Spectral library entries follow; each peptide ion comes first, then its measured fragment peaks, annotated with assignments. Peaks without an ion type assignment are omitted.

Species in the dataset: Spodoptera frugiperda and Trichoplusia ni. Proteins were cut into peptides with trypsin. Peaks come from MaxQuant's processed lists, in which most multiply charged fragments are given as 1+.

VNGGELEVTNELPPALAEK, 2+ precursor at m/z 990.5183
243.134 (19) int(EL)
244.092 (47) int(NE)
266.150 (27) int(PPA)
345.139 (21) int(TNE)
347.190 (27) y3
358.135 (47) int(NGGE)
379.235 (62) int(LPPA)
450.271 (49) int(PPALA)
460.279 (19) y4
579.314 (25) int(PPALAE)
628.366 (84) y6
682.311 (43) b7-NH3
725.420 (1000) y7
838.507 (94) y8
1081.594 (75) y10
1182.640 (224) y11
1281.703 (54) y12
1410.741 (98) y13
Confidence: very strong